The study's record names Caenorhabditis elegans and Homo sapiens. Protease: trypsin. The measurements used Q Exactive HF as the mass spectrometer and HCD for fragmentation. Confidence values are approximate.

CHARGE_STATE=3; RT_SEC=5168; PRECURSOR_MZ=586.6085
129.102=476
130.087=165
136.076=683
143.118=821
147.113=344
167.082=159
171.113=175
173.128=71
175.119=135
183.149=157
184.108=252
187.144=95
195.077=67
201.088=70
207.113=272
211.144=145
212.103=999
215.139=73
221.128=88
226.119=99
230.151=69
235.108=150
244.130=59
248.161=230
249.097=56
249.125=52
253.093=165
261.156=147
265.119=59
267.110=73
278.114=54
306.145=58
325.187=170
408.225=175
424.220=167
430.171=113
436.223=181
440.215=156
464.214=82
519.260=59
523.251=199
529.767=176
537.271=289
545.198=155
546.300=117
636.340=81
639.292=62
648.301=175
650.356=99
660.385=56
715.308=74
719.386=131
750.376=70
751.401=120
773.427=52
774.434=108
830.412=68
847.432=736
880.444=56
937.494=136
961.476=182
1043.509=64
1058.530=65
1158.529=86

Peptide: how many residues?
Its length is 15 residues.

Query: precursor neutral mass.
Subtract 1.00728 from the m/z and multiply the result by 3: 1756.804 Da.

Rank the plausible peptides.
AVYEHDYETLTGMTK (99%)

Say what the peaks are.
129.102 y1-H2O, 130.087 y1-NH3, 136.076 imm Y, 143.118 a2, 147.113 y1, 171.113 b2, 230.151 y2-H2O, 248.161 y2, 430.171 int YEH, 436.223 y4, 519.260 y5-H2O, 537.271 y5, 545.198 int YEHD, 639.292 y11-H2O^2, 648.301 y11^2, 650.356 y6, 715.308 b6, 751.401 y7, 880.444 y8, 1043.509 y9, 1158.529 y10
Looks chimeric with: IPNPNIDFNK (2+, m/z 586.31): 211.144 b2, 261.156 y2, 325.187 b3, 408.225 y3, 523.251 y4, 636.340 y5, 750.376 y6, 847.432 y7, 961.476 y8, 1058.530 y9